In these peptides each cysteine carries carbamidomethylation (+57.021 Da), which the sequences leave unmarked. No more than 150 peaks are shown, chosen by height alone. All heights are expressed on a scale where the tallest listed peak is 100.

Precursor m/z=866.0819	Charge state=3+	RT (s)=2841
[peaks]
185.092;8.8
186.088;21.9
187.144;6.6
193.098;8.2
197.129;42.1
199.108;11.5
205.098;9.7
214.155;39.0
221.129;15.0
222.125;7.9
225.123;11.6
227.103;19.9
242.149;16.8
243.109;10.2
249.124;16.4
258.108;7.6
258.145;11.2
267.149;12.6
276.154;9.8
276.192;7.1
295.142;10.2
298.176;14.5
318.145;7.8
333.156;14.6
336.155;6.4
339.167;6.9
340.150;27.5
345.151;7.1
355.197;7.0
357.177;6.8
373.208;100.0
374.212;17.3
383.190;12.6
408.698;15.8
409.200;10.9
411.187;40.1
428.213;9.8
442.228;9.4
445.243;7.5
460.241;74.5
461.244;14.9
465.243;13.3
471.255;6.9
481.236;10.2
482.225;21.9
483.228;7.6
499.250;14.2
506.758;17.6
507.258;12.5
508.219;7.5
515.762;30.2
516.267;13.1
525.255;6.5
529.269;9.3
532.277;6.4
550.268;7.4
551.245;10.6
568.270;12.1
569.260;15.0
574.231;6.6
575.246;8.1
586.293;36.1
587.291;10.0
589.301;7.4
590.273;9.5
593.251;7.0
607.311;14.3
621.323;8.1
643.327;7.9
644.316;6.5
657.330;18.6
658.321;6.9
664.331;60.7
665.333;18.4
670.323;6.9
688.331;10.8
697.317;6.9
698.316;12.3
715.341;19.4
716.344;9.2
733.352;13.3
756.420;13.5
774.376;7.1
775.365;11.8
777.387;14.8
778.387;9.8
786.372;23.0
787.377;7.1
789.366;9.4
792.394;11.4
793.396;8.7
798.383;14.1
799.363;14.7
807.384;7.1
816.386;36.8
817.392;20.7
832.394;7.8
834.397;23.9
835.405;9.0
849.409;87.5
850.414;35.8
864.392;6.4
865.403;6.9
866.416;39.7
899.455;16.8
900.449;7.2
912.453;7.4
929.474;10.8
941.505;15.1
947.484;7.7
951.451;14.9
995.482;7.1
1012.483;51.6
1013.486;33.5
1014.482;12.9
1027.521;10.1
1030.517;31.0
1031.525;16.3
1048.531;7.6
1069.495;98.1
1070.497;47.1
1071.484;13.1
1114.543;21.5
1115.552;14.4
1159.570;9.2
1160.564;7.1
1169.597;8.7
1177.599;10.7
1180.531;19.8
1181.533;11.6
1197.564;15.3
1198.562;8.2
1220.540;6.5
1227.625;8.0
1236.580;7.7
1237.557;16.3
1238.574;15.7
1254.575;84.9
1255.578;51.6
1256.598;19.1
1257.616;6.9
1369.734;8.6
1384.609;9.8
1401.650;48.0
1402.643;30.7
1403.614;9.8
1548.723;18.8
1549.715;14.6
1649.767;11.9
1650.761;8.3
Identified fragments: {"276.154": "y2 +EK", "373.208": "y3 +P", "460.241": "y4 +S", "607.311": "y5 +F", "664.331": "y6 +G", "792.394": "y7 +Q", "849.409": "y8 +G", "1012.483": "y9 +Y", "1069.495": "y10 +G", "1197.564": "y11 +Q", "1254.575": "y12 +G", "1401.650": "y13 +F", "1548.723": "y14 +F", "1649.767": "y15 +T", "242.149": "b2 +QI", "357.177": "b3 +D", "428.213": "b4 +A", "499.250": "b5 +A", "586.293": "b6 +S", "733.352": "b7 +F", "834.397": "b8 +T", "947.484": "b9 +L", "1048.531": "b10 +T", "258.145": "y2-H2O", "355.197": "y3-H2O", "442.228": "y4-H2O", "589.301": "y5-H2O", "590.273": "y5-NH3", "774.376": "y7-H2O", "775.365": "y7-NH3", "832.394": "y8-NH3", "1180.531": "y11-NH3", "1236.580": "y12-H2O", "1237.557": "y12-NH3", "1384.609": "y13-NH3", "225.123": "b2-NH3", "339.167": "b3-H2O", "340.150": "b3-NH3", "411.187": "b4-NH3", "481.236": "b5-H2O", "482.225": "b5-NH3", "568.270": "b6-H2O", "569.260": "b6-NH3", "715.341": "b7-H2O", "816.386": "b8-H2O", "929.474": "b9-H2O", "1030.517": "b10-H2O", "1177.599": "b11-H2O", "214.155": "a2", "471.255": "a5", "185.092": "internal-SP", "186.088": "internal-GQ", "199.108": "internal-PE-CO", "205.098": "internal-FG", "221.129": "internal-FT-CO", "227.103": "internal-PE", "243.109": "internal-GQG", "249.124": "internal-FT", "258.108": "internal-DAA", "267.149": "internal-FF-CO", "295.142": "internal-FF", "318.145": "internal-SFT-H2O", "333.156": "internal-FGQ", "336.155": "internal-SFT", "374.212": "y3+i", "461.244": "y4+i", "483.228": "b5-NH3+i", "587.291": "b6+i", "665.333": "y6+i", "716.344": "b7-H2O+i", "793.396": "y7+i", "817.392": "b8-H2O+i", "835.405": "b8+i", "850.414": "y8+i", "1013.486": "y9+i", "1014.482": "y9+2i", "1031.525": "b10-H2O+i", "1070.497": "y10+i", "1181.533": "y11-NH3+i", "1198.562": "y11+i", "1255.578": "y12+i", "1402.643": "y13+i", "1549.715": "y14+i", "1650.761": "y15+i"}
Proposed peptide: QIDAASFTLTFFGQGYGQGFSPEK, probability 0.99
PTMs: none | Error: -1.7 ppm | Intensity explained: 70% | Bond coverage: 21 of 23 | Order not shown by the fragments: Q1-I2, E23-K24

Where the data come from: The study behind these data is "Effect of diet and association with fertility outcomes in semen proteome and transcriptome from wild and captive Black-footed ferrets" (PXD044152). Species sampled: Mustela nigripes. Experimental condition: material: semen (pooled by diet group); method: C18 nanoLC 60 min, Orbitrap Exploris 480, data-dependent acquisition. The peptides come from proteins digested with trypsin.